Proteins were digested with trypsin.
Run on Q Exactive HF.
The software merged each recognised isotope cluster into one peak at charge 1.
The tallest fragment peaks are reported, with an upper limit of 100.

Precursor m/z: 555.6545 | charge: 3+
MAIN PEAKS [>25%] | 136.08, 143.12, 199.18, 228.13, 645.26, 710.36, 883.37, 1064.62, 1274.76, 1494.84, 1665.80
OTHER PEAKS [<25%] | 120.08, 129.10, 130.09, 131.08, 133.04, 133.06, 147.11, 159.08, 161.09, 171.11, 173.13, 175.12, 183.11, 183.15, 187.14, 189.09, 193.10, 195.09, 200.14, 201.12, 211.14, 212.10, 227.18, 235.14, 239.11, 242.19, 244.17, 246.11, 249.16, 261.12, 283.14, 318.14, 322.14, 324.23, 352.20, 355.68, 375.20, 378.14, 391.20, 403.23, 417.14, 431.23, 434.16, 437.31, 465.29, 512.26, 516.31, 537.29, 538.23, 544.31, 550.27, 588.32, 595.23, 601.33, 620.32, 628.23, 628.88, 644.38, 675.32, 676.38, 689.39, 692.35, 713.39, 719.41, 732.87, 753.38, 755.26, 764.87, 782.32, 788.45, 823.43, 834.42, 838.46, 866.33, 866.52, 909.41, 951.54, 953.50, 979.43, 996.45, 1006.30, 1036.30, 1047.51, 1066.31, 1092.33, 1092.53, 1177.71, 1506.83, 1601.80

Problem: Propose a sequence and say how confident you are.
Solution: (cam)-IGYPIIIKPTHGGGGK (prob. 85%); else something unlisted (prob. 15%)

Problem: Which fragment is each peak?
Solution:
147.11,y1
131.08,y3++
375.20,y5
512.26,y6
710.36,y8
355.68,y8++
838.46,y9
951.54,y10
1064.62,y11
1177.71,y12
1274.76,y13
719.41,y14++
1494.84,y15
171.11,b1
228.13,b2
391.20,b3
601.33,b5
129.10,y1-H2O
130.09,y1-NH3
692.35,y8-H2O
628.88,y13-H2O++
143.12,a1
200.14,a2
183.15,internal PI-CO
195.09,internal HG
199.18,internal II-CO
211.14,internal PI
227.18,internal II
239.11,internal TH
242.19,internal IK
261.12,internal YP
318.14,internal GYP
324.23,internal PII
431.23,internal GYPI
136.08,imm Y

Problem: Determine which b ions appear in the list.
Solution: b1, b2, b3 and b5.

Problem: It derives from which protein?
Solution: Methylcrotonoyl-CoA carboxylase subunit alpha, mitochondrial (MCCA, Q42523), residues 187 to 202 (shared; other genes: 2).

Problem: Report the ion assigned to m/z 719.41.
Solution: m/z 719.41 = y14++; the last 14 residues (YPIIIKPTHGGGGK), charge 2+.

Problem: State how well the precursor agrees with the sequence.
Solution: With a calculated m/z of 555.6543, the error comes to +0.4 ppm.